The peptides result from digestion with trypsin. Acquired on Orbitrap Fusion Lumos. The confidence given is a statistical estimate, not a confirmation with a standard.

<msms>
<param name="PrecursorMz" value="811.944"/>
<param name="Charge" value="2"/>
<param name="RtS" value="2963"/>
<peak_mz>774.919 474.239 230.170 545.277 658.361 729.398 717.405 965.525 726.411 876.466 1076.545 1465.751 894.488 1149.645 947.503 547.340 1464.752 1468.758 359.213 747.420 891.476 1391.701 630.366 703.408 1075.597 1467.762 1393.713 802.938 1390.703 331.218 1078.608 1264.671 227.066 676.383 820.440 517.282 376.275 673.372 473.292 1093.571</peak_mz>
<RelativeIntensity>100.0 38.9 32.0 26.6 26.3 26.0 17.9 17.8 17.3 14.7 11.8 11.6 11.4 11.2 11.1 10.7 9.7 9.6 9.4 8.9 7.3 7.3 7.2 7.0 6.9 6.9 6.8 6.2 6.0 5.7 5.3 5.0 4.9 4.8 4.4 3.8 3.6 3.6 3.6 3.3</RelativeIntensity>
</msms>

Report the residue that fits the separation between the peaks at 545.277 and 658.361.
A residue mass of 113.084, that of leucine or isoleucine (L/I), matches the observed gap of 113.084.

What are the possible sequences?
[TMT6plex]-EDAIAFAEK[TMT6plex]NG (very high, 99%)

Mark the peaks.
547.340 (y3 +K[TMT6plex]NG) | 676.383 (y4 +E) | 747.420 (y5 +A) | 894.488 (y6 +F) | 965.525 (y7 +A) | 1078.608 (y8 +I) | 1149.645 (y9 +A) | 1264.671 (y10 +D) | 359.213 (b1 +[TMT6plex]-E) | 474.239 (b2 +D) | 545.277 (b3 +A) | 658.361 (b4 +I) | 729.398 (b5 +A) | 876.466 (b6 +F) | 947.503 (b7 +A) | 1076.545 (b8 +E) | 717.405 (b9^2 +K[TMT6plex]) | 331.218 (a1) | 517.282 (a3) | 630.366 (a4) | 802.938 (p-H2O^2) | 230.170 (intact tag)